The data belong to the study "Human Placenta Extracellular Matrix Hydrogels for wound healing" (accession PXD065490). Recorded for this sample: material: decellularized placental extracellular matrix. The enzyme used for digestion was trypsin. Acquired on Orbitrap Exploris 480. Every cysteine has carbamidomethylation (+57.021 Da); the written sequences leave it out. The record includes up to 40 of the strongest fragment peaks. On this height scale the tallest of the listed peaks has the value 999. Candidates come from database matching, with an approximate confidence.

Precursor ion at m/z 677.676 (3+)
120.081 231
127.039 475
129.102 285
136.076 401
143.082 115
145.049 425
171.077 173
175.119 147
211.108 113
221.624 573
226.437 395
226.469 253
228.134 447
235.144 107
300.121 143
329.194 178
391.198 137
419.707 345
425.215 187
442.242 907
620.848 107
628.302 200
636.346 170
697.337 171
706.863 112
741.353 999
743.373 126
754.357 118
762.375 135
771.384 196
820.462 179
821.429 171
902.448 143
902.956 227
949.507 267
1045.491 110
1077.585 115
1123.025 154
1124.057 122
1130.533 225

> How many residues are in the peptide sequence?
17 residues long.

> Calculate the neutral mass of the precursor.
Multiplying (m/z − 1.00728) by 3 gives a neutral mass of 2030.006 Da.

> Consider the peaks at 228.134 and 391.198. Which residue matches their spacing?
Gap of 163.064 observed, consistent with residue mass 163.063 for tyrosine (Y).

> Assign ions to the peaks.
[(175.12, "y1 +R"), (636.35, "y5"), (820.46, "y7 +AL"), (949.51, "y8 +E"), (706.86, "y12(2+)"), (771.38, "y13(2+) +E"), (902.45, "y15(2+) +YV"), (228.13, "b2 +LN"), (391.20, "b3 +Y"), (762.38, "y13-H2O(2+)"), (211.11, "b2-NH3"), (136.08, "imm Y"), (902.96, "y15(2+) 13C")]

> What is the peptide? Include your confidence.
LNYVEGDYKEALNIYAR
Confidence: 99%

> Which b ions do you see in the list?
b2 and b3.

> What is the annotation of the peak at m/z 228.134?
m/z 228.134 corresponds to b2, i.e. the first 2 residues (LN), charge 1+.